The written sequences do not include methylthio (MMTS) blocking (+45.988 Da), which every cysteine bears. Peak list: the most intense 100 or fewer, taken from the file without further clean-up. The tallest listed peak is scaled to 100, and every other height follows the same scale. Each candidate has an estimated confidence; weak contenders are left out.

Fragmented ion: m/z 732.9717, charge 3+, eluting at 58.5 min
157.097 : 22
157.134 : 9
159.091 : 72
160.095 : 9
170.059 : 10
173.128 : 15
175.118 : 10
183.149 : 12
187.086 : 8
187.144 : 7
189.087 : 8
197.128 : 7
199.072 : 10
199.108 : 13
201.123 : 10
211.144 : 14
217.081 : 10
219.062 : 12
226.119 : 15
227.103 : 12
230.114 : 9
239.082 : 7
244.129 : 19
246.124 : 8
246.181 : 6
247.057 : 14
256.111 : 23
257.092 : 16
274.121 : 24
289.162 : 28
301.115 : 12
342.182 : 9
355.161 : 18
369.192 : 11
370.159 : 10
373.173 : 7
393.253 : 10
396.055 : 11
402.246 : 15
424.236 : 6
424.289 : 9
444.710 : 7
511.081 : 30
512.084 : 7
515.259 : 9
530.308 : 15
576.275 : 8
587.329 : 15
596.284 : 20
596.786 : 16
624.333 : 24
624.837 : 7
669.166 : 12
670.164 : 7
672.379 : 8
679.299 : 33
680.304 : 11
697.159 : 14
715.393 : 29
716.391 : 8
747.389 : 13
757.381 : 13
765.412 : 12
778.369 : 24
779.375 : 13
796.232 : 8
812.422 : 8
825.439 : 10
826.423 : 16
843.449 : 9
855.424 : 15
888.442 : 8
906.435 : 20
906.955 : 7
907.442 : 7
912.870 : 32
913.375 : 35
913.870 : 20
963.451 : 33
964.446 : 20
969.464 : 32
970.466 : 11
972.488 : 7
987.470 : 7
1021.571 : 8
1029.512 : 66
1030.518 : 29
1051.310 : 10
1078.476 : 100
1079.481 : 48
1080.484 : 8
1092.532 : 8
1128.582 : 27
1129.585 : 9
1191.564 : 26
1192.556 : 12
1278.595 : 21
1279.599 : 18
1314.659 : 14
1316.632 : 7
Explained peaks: 246.181: y2 | 393.253: y3 | 197.128: y3++ | 530.308: y4 | 587.329: y5 | 715.393: y7 | 843.449: y8 | 972.488: y9 | 1029.512: y10 | 515.259: y10++ | 1128.582: y11 | 1314.659: y12 | 912.870: y16++ | 157.097: b2 | 244.129: b3 | 373.173: b4 | 826.423: y8-NH3 | 226.119: b3-H2O | 355.161: b4-H2O | 1051.310: b9-H2O | 396.055: int(PCC) | 511.081: int(PCCD) | 697.159: int(PCCDW) | 796.232: int(PCCDWV) | 159.091: imm W | 160.095: imm W isotope | 512.084: int(PCCD) isotope | 716.391: y7 isotope | 913.375: y16++ isotope | 913.870: y16++ 2nd isotope | 1030.518: y10 isotope | 1129.585: y11 isotope
Interpretation: VGSEPCCDWVGEQGAGHFVK
How sure: 99%
Competing matches: n/a
Mods: only the fixed ones
Chemical formula: C93H137N25O29S4
Theoretical neutral mass: 2195.8897 Da
Error: +1.6 ppm
Explained intensity: 37%
Cleavages seen: 13 of 19
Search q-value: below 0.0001
Protein: 6-phosphogluconate dehydrogenase, decarboxylating (LOC103510040, A0A1S3D2D0)
Position in protein: 172-191
Precursor neutral mass: 2195.893 Da
Residues the ladder does not order: V1-G2, P5-D8, G14-A15, V19-K20

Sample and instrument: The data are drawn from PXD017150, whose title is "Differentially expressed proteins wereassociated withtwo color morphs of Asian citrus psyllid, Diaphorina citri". This sample is of Diaphorina citri origin. The study compares protein profiles of blue and non-blue (gray and yellow) color morphs of the Asian citrus psyllid, which differ in flight capacity and in how efficiently they transmit the Huanglongbing-associated bacterium. It also asks how infection with that bacterium changes the abundance of immunity-related proteins in each morph. Enzymatic digestion was performed using trypsin. Mass spectrometer used: Q Exactive.